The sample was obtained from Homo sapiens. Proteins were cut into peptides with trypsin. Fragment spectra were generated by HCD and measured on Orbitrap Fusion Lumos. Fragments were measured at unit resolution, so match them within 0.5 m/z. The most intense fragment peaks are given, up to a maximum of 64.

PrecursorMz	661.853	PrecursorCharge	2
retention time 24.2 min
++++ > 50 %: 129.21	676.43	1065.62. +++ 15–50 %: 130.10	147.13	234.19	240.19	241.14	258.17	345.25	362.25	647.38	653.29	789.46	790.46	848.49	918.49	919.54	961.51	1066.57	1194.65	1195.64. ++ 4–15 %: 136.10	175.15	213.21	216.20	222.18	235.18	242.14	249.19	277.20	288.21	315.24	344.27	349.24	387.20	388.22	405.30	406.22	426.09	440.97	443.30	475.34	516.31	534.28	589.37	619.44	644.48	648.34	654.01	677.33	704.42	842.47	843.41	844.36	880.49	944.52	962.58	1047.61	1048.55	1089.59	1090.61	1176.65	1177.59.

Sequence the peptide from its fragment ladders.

Taking the precursor at m/z 661.853 with its charge of 2+, we get a neutral mass of 1321.691 Da.

y ions: C-terminus first, starting mass water plus a proton (19.018):
y1 147.13: +128.11 = K/Q
y2 234.19: +87.06 = S
y3 362.25: +128.06 = K/Q
y4 475.34: +113.09 = L/I
y5 589.37: +114.03 = N
y6 676.43: +87.06 = S
y7 789.46: +113.03 = L/I
y8 918.49: +129.03 = E
y9 1065.62: +147.13 = F
y10 1194.65: +129.03 = E
MH+ exceeds the last y ion by 128.05, corresponding to K/Q

With a proton (1.007) as the starting point, the b ladder from the N-terminus reads:
b2 258.17: +257.16 = possibly A + W, or C(+57.02) + P, or E + K/Q, or R + T
b3 405.30: +147.13 = F
b4 534.28: +128.98 = E
b5 647.38: +113.10 = L/I
b7 848.49: +201.11 = possibly N + S
b8 961.51: +113.02 = L/I
b9 1089.59: +128.08 = K/Q
b10 1176.65: +87.06 = S
From the final b ion to the whole peptide (MH+ minus water): 128.04 = K/Q

For the matched peptide, KEFEISNLQSK, the calculated mass is 1321.688 Da. The masses do not tell L from I or K from Q, so that choice is not read from the ladders.

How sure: firm, 99%
Explained peaks: 129.21 y1-18 | 1065.62 y9 | 676.43 y6 | 1066.57 y9+i | 1194.65 y10 | 240.19 b2-18 | 653.29 prec-18(2+) | 1195.64 y10+i | 234.19 y2 | 789.46 y7 | 918.49 y8 | 790.46 y7+i | 362.25 y3 | 961.51 b8 | 647.38 b5 | 258.17 b2 | 147.13 y1 | 345.25 y3-17 | 848.49 b7 | 919.54 y8+i | 534.28 b4 | 677.33 y6+i | 1176.65 b10 | 589.37 y5 | 216.20 y2-18 | 1089.59 b9 | 475.34 y4 | 962.58 b8+i | 516.31 b4-18 | 344.27 y3-18 | 405.30 b3 | 1048.55 y9-17 | 387.20 b3-18 | 1047.61 y9-18 | 944.52 b8-17 | 648.34 b5+i | 1090.61 b9+i